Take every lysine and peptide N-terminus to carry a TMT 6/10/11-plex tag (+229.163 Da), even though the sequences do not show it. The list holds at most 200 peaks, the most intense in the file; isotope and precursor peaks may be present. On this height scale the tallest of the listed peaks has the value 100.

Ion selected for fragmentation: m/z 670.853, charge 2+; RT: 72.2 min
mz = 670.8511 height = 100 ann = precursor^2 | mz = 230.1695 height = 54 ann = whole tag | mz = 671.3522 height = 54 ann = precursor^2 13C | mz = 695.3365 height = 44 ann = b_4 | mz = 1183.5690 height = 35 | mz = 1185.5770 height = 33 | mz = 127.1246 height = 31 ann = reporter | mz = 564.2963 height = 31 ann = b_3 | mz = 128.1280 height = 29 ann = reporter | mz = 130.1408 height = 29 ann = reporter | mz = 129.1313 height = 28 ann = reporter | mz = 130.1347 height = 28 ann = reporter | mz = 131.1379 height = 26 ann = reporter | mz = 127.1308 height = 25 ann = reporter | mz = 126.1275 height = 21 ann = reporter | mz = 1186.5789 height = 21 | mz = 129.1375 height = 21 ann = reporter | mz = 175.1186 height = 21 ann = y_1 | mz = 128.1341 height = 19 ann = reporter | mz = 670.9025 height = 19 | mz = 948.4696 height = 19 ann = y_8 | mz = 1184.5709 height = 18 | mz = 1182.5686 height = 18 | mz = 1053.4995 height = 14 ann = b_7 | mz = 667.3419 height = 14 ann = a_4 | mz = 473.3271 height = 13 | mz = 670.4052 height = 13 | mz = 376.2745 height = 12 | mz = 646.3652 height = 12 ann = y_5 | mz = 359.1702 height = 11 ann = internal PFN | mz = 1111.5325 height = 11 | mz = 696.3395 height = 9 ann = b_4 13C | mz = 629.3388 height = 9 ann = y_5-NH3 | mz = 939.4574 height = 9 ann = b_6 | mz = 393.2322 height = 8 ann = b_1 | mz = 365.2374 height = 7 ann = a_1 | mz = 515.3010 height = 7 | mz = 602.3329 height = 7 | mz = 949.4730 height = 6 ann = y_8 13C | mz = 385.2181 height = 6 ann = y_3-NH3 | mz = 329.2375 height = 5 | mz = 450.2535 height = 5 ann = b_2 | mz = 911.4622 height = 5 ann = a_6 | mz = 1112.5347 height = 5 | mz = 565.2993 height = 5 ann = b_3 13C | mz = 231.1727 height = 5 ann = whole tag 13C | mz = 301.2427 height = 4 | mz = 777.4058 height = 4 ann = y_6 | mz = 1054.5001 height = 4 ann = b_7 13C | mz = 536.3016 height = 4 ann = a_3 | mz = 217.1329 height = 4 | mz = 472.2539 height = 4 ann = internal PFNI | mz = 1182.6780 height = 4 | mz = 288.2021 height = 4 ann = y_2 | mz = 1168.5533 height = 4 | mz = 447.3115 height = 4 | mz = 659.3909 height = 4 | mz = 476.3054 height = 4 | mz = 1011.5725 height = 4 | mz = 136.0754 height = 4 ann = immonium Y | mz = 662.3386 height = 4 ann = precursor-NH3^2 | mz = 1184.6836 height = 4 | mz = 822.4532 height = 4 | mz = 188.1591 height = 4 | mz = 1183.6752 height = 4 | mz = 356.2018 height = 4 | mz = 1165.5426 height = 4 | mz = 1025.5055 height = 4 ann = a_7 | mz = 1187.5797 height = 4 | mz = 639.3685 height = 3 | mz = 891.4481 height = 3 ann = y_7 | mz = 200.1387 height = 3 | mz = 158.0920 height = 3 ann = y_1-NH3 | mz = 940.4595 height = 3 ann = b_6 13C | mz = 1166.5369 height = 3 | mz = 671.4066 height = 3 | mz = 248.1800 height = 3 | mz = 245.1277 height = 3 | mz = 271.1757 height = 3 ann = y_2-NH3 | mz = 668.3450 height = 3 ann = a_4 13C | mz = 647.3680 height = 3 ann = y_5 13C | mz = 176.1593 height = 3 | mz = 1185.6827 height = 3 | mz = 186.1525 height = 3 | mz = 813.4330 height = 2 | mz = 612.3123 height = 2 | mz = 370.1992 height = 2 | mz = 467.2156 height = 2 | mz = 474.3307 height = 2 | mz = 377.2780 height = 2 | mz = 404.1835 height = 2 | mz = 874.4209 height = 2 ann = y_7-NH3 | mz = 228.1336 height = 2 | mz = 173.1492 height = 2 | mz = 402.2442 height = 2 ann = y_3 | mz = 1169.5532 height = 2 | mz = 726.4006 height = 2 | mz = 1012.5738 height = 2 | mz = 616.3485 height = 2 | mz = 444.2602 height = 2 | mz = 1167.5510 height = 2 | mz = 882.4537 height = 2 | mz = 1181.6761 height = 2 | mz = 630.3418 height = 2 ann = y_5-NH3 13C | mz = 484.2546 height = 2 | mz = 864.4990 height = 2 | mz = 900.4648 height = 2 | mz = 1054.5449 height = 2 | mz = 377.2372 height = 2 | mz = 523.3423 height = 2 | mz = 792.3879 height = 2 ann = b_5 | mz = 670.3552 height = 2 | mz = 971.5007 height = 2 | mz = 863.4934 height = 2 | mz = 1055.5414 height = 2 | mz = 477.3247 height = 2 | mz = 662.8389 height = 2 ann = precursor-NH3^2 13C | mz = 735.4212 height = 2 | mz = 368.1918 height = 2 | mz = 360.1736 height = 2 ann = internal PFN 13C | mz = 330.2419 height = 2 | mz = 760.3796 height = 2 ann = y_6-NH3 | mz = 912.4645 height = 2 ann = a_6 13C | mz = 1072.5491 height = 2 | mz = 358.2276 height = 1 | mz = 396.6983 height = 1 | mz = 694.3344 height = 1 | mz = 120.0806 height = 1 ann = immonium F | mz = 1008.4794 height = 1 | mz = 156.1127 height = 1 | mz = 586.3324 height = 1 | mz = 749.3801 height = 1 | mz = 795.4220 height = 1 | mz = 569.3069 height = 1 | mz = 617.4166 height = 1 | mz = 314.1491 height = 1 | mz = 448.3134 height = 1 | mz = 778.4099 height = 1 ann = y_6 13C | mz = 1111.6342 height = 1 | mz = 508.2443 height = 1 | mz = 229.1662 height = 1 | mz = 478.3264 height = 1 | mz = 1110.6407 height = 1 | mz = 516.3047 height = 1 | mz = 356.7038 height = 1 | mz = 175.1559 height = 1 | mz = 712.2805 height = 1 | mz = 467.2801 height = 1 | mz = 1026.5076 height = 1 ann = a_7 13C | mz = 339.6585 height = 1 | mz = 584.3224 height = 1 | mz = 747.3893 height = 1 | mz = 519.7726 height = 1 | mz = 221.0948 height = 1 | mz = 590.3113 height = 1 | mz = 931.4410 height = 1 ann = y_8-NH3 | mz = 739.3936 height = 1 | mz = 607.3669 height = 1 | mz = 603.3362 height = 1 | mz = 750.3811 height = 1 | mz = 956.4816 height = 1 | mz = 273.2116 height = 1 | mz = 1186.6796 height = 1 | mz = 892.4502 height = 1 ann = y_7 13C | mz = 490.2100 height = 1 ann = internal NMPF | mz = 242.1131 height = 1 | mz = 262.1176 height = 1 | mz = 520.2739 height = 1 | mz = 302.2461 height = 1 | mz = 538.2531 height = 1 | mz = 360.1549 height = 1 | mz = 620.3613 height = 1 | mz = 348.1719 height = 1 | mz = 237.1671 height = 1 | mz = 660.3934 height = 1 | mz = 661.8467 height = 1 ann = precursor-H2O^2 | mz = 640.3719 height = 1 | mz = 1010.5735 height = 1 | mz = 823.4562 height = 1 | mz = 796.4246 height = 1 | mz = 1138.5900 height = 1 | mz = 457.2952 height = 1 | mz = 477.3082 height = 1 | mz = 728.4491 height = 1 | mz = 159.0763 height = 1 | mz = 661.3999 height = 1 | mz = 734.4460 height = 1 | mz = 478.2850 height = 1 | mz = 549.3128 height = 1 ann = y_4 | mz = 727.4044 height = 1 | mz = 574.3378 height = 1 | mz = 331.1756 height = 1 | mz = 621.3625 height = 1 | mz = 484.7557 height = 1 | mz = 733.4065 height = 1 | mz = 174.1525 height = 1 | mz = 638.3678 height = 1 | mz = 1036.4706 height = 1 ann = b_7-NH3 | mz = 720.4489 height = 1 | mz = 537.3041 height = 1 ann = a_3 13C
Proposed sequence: YGNMPFNIR
Confidence: very strong
Next best: none in contention
Cleavages seen: 8 of 8
Observed mass: 1339.691 Da

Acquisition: organism=Drosophila melanogaster. The sample: run type: fraction series; strain: w1118; material: thorax (skeletal muscle), male; mixed conditions: age 1 week and 8 weeks; fraction: 4. Cleaved with trypsin. The fragmentation method was HCD, and the measurements were made on Orbitrap Fusion.